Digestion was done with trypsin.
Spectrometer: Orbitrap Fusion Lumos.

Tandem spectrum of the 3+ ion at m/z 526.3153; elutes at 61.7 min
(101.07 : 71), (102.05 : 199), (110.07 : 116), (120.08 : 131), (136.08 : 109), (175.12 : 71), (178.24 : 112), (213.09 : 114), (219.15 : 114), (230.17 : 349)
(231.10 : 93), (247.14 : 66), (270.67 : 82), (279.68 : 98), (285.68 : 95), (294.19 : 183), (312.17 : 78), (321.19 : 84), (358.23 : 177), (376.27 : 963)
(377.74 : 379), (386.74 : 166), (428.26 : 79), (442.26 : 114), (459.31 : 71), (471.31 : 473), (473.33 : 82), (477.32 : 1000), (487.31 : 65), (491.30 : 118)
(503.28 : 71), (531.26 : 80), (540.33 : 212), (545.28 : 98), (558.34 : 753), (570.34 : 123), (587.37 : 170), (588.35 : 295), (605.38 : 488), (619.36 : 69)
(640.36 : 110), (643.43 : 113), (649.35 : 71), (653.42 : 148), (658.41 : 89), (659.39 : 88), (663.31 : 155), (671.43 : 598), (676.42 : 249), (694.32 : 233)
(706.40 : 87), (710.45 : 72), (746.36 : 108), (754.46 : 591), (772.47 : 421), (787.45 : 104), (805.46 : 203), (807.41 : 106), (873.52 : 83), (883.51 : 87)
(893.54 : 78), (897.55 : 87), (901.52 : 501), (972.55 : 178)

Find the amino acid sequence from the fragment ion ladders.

At charge 3+, a precursor m/z of 526.3153 gives a neutral mass of 1575.924 Da.

Start at 19.018 (water plus a proton) and follow the y series from the C-terminus:
y1 376.27: +357.25 = K(+229.16)
y2 477.32: +101.05 = T
y3 605.38: +128.06 = Q
y4 676.42: +71.04 = A
y5 805.46: +129.04 = E
Gap from the last y ion to MH+: 771.47 = residues left unassigned

b ladder, read from the N-terminal end, beginning with a proton (1.007):
b1 358.23: +357.22 = Q with the terminal +229.16
b2 471.31: +113.08 = L/I
b3 558.34: +87.03 = S
b4 671.43: +113.09 = L/I
b5 772.47: +101.04 = T
b6 901.52: +129.05 = E
b7 972.55: +71.03 = A
Gap between the last b ion and the whole peptide (MH+, less water): 586.37 = residues left unassigned

Calculated mass 1575.924 Da; matched peptide [TMT6plex]-QLSLTEAQTK[TMT6plex]. The steps do not tell L from I, so the letters chosen there are not shown by the ladders.

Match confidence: very strong, 99%
Fragment matches:
477.32 y2
376.27 y1
558.34 b3
671.43 b4
754.46 b5-H2O
901.52 b6
605.38 y3
471.31 b2
772.47 b5
230.17 intact tag
588.35 y3-NH3
676.42 y4
540.33 b3-H2O
805.46 y5
102.05 imm(E)
294.19 y3-H2O^2
972.55 b7
358.23 b1
587.37 y3-H2O
653.42 b4-H2O
213.09 internal-TE-H2O
643.43 a4
787.45 y5-H2O
231.10 internal-TE
658.41 y4-H2O
659.39 y4-NH3
883.51 b6-H2O
873.52 a6
459.31 y2-H2O
101.07 imm(Q)